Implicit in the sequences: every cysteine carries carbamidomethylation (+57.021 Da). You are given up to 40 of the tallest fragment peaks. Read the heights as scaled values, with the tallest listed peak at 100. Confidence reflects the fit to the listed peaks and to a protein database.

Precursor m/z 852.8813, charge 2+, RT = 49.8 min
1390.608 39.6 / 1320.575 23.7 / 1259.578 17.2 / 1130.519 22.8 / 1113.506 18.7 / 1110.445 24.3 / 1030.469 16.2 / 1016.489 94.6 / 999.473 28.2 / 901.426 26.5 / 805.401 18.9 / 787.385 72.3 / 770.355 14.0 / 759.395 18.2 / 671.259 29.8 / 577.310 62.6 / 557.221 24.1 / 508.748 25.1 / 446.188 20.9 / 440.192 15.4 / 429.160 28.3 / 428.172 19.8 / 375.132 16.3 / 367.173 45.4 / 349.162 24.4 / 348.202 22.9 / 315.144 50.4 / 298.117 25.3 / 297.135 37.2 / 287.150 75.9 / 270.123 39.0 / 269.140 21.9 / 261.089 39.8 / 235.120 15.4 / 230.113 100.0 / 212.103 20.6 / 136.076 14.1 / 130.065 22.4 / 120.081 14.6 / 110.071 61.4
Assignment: QWMENPNNNPIHPN (confidence 99%)
Modified residues: none
Formula: C73H105N23O23S
Precursor error: +0.4 ppm
Intensity explained: 80%
Protein's organism: Homo sapiens
Termini: one end was not made by the enzyme
Residues whose order the peaks leave open: Q1-W2, P6-N7, P10-I11, P13-N14
Assignments: y2 (230.113), y9 (1016.489), a2 (287.150), y5 (577.310), immonium H (110.071), b2 (315.144), y3 (367.173), internal ME (261.089), y12 (1390.608), b2-H2O (297.135), b5-H2O (671.259), b3-NH3 (429.160), y9-NH3 (999.473), b2-NH3 (298.117), y9++ (508.748), y3-H2O (349.162), b9-H2O (1110.445), b4-H2O (557.221), b11-H2O (1320.575), internal PIH (348.202), y10 (1130.519), b3 (446.188), y2-H2O (212.103), b3-H2O (428.172), y7 (805.401), y10-NH3 (1113.506), y11 (1259.578), internal MEN (375.132), internal NPNN (440.192), internal HP (235.120)

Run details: The sample material stems from Homo sapiens. FFPE biopsy sections laser-microdissected (glomeruli, tubulointerstitium); SDS lysis with ultrasonication, S-Trap trypsin digestion, Oligo R3 desalting; nanoLC on CSH C18 column with UltiMate 3000 coupled to Orbitrap Exploris 480, label-free DDA, MaxQuant. Sample details: material: laser-microdissected kidney biopsy tissue (FFPE); clinical group: idiopathic nephrotic syndrome. Cleavage enzyme: trypsin. These are HCD spectra acquired on Orbitrap Exploris 480.